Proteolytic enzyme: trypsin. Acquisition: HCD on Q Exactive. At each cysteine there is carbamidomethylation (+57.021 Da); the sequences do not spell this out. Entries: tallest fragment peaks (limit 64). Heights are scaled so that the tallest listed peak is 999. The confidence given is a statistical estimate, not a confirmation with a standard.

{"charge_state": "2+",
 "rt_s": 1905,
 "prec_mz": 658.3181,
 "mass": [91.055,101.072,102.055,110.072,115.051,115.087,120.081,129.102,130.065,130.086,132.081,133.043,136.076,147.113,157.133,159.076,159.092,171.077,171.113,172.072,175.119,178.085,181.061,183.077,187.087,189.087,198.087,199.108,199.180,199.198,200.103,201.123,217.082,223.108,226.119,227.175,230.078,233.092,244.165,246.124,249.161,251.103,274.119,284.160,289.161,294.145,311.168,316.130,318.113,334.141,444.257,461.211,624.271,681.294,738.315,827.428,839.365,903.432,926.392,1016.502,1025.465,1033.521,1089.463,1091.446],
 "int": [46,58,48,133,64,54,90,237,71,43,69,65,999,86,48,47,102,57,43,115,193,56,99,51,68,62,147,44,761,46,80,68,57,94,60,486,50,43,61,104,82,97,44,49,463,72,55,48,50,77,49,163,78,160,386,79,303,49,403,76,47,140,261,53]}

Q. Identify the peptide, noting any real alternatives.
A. LLYSTGGYGDGGR, very high

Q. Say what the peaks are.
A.
175.12,y1
289.16,y3
461.21,y5
624.27,y6
681.29,y7
738.32,y8
839.37,y9
926.39,y10
1089.46,y11
227.18,b2
199.18,a2
115.05,internal GG
159.08,internal TG
171.08,internal ST-H2O
189.09,internal ST
223.11,internal YS-CO
230.08,internal GDG
233.09,internal YS-H2O
251.10,internal YS
136.08,imm. Y

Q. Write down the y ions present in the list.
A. y1, y3, y5, y6, y7, y8, y9, y10 and y11.

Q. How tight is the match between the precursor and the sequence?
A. Theory gives m/z 658.3175; the error is then +0.9 ppm.

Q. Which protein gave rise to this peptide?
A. Lysozyme g (RRG08_042267, A0AAE1E051), residues 130 to 142.

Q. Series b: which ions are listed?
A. b2.